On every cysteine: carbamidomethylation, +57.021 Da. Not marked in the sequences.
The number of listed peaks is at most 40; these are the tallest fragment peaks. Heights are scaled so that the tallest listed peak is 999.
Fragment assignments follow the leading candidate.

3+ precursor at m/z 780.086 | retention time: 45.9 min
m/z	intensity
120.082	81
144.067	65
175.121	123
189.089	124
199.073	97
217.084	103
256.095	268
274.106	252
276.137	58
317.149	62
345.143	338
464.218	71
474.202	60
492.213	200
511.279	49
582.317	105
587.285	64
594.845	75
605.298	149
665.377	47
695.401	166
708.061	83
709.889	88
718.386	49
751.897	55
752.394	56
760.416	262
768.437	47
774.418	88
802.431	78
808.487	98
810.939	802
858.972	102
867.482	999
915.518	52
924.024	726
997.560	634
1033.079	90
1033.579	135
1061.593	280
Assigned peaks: y1 +R at 175.121 | y4 +AQH at 511.279 | y5 +A at 582.317 | y6 +L at 695.401 | y7 +L at 808.487 | y10^2 +RSH at 594.845 | y12^2 +TE at 709.889 | y13^2 +T at 760.416 | y14^2 +T at 810.939 | y15^2 +L at 867.482 | y16^2 +L at 924.024 | y17^2 +F at 997.560 | y18^2 +A at 1033.079 | y19^2 +G at 1061.593 | y19^3 at 708.061 | b2 +DT at 217.084 | b3 +G at 274.106 | b4 +A at 345.143 | b5 +F at 492.213 | b6 +L at 605.298 | b7 +L at 718.386 | y13-17^2 at 751.897 | y14-17^2 at 802.431 | y15-17^2 at 858.972 | y16-17^2 at 915.518 | b2-18 at 199.073 | b3-18 at 256.095 | b5-18 at 474.202 | b6-18 at 587.285 | a2 at 189.089 | a4 at 317.149 | a5 at 464.218 | precursor-17^3 at 774.418 | GAF internal at 276.137 | F immonium at 120.082 | y13-17^2 isotope at 752.394 | y18^2 isotope at 1033.579
Top hit: DTGAFLLTTTERSHLLAAQHR (0.99)
Calculated monoisotopic mass: 2337.2189 Da; Intensity explained: 98%; Backbone bonds with an ion: 14 of 20; Protein match: Docking protein 3 (DOK3, Q7L591); Protein positions: 147-167; Neutral mass: 2337.236 Da; Residues whose order the peaks leave open: D1-T2, T10-E11, R12-H14, A18-H20

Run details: The sample comes from Homo sapiens. Enzyme used for proteolysis: trypsin. How were the ions fragmented? By HCD.